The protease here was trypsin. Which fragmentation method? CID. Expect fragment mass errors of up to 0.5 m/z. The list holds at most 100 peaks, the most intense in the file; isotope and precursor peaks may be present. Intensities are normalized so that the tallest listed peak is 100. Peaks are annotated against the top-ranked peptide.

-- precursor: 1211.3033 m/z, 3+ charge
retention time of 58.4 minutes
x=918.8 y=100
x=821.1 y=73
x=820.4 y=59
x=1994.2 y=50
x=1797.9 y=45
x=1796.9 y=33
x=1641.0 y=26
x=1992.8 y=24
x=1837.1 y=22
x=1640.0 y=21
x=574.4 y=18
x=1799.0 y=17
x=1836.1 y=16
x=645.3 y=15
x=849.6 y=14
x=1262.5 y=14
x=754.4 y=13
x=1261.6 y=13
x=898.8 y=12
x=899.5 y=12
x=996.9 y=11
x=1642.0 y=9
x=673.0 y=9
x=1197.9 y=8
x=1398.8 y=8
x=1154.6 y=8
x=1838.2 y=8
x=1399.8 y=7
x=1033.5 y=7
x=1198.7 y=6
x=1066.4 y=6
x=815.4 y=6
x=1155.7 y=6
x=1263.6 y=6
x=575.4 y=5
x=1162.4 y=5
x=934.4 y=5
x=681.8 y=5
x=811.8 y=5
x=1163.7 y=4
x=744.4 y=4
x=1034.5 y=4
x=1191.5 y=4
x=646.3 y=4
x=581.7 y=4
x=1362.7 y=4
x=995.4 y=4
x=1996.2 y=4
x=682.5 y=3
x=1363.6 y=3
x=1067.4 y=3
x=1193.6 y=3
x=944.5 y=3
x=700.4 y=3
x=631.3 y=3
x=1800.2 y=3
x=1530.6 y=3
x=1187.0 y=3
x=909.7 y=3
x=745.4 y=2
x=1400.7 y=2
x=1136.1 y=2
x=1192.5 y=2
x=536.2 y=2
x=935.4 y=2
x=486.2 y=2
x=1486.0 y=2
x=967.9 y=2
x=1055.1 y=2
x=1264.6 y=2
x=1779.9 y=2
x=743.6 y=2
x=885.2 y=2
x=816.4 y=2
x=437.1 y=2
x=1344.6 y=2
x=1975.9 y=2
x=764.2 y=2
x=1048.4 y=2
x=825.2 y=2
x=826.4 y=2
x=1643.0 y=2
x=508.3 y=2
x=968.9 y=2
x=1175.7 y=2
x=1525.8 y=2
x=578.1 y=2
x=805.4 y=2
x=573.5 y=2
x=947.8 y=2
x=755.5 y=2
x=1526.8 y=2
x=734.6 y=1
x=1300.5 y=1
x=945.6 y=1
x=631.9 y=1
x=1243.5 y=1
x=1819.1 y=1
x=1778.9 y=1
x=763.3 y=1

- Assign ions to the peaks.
  y(3) (574.4) | y(4) (645.3) | y(5) (744.4) | y(6) (815.4) | y(7) (944.5) | y(9) (1154.6) | y(11) (1398.8) | y(12) (1486.0) | y(14) (1640.0) | y(14)++ (820.4) | y(16) (1836.1) | y(16)++ (918.8) | b(6) (934.4) | b(7) (1033.5) | b(8) (1162.4) | b(9) (1261.6) | b(10) (1362.7) | b(12) (1641.0) | b(13)++ (849.6) | b(14) (1796.9) | b(14)++ (898.8) | b(16) (1992.8) | y(16)-H2O++ (909.7) | y(18)++ or b(16)++ (996.9) | y(3) isotope (575.4) | y(4) isotope (646.3) | y(5) isotope (745.4) | y(6) isotope (816.4) | b(6) isotope (935.4) | y(7) isotope (945.6) | b(7) isotope (1034.5) | y(9) isotope (1155.7) | b(10) isotope (1363.6) | y(11) isotope (1399.8) | b(12) isotope (1642.0) | b(14) isotope (1797.9) | y(16) isotope (1837.1)

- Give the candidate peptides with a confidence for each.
  [+229.1629]-EEGPYEVEVTYDGVPVPGSPFPLEAVAPTK[+229.1629] [confident, 99%]

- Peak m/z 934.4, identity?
  What appears at m/z 934.4 is b(6), namely the first 6 residues (EEGPYE), charge 1+.